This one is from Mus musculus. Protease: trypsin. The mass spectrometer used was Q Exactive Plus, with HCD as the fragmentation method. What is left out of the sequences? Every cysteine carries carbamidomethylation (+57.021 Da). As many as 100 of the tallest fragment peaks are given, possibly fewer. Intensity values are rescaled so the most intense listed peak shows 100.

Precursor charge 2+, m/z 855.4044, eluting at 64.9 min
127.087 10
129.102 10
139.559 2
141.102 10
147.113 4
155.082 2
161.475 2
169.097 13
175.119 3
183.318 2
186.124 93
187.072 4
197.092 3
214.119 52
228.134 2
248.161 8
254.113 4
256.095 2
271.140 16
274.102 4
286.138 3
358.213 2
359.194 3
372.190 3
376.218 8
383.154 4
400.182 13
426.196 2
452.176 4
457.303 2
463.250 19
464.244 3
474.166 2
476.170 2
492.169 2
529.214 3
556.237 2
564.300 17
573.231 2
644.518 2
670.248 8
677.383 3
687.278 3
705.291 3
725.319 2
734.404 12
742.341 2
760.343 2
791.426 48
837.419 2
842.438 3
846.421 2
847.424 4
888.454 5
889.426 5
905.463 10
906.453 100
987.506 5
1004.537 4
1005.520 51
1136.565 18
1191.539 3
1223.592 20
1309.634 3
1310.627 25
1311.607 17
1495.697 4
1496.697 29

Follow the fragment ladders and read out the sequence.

With m/z 855.4044 and charge 2+, the precursor has a neutral mass of 1708.794 Da.

The y series goes from the C-terminus, and its starting value is water plus a proton (19.018):
y1 147.113: +128.095 = K
y2 248.161: +101.048 = T
y3 376.218: +128.057 = Q
y4 463.250: +87.032 = S
y5 564.300: +101.050 = T
y6 677.383: +113.083 = L/I
y7 734.404: +57.021 = G
y8 791.426: +57.022 = G
y9 906.453: +115.027 = a gap consistent with D
y10 1005.520: +99.067 = V
y11 1136.565: +131.045 = M
y12 1223.592: +87.027 = S
y13 1310.627: +87.035 = S
y? 1496.697: +186.070 = possibly W, or A + D, or E + G (order not shown)
Last y ion to MH+: 213.10 = possibly G + R, or N + V (order not shown)

Starting from a proton (1.007), the b series reads from the N-terminus:
b2 214.119: +213.112 = possibly G + R, or N + V (order not shown)
b3 271.140: +57.021 = G
b4 400.182: +129.042 = E
b? 705.291: +305.109 = an unassigned stretch

Putting the steps together: [213.112]GESSMV[115.027]GGLTSQTK. This is not a full sequence. L = Leu or Ile.

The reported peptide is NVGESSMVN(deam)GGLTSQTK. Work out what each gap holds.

213.112: NV, 213.111 by calculation
115.027: N(deam), 115.027 by calculation
Calculated mass 1708.794 Da; observed 1708.794 Da.

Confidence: near certain
Assignments: 906.453 is y9 | 186.124 is a2 | 214.119 is b2 | 1005.520 is y10 | 791.426 is y8 | 1496.697 is y15 | 1310.627 is y13 | 1223.592 is y12 | 463.250 is y4 | 1136.565 is y11 | 564.300 is y5 | 271.140 is b3 | 400.182 is b4 | 734.404 is y7 | 129.102 is y1-H2O | 376.218 is y3 | 248.161 is y2 | 987.506 is y10-H2O | 889.426 is y9-NH3 | 254.113 is b3-NH3 | 147.113 is y1 | 274.102 is internal GES | 187.072 is internal GE | 383.154 is b4-NH3 | 677.383 is y6 | 197.092 is b2-NH3 | 705.291 is b7 | 687.278 is b7-H2O | 359.194 is y3-NH3 | 372.190 is a4 | 286.138 is internal VGE | 556.237 is b6-H2O | 358.213 is y3-H2O | 256.095 is internal GES-H2O | 228.134 is internal GGL